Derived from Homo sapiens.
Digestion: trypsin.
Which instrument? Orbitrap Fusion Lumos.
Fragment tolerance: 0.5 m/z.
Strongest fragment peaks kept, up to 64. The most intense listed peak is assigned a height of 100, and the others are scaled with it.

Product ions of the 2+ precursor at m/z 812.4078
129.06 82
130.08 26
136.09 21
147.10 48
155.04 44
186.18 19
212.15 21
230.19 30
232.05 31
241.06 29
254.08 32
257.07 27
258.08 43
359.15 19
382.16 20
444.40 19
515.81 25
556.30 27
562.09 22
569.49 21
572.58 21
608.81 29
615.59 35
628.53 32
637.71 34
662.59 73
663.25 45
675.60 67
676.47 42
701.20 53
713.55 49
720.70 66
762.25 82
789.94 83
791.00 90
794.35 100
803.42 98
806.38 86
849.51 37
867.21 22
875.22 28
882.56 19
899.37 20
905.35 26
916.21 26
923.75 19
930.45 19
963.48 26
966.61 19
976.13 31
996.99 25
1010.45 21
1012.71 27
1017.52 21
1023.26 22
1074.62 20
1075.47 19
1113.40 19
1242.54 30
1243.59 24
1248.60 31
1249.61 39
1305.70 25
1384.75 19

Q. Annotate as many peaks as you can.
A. y1 +Q = 147.10 | y6 = 662.59 | y10 = 930.45 | y14 = 1242.54 | b2 +GP = 155.04 | b3 +V = 254.08 | b4 +K = 382.16 | b11 = 905.35 | b15 = 1248.60 | b16 2+ +T = 675.60 | y1-H2O = 129.06 | y2-H2O = 257.07 | y3-NH3 = 359.15 | parent-H2O 2+ = 803.42 | y14 isotope = 1243.59

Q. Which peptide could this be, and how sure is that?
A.
1. GPVKPTGGPGGGGTQTQQ 99%

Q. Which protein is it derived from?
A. Probable ATP-dependent RNA helicase DDX6 (DDX6, P26196), residues 23 to 40.

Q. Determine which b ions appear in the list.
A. b2, b3, b4, b11, b15 and b16.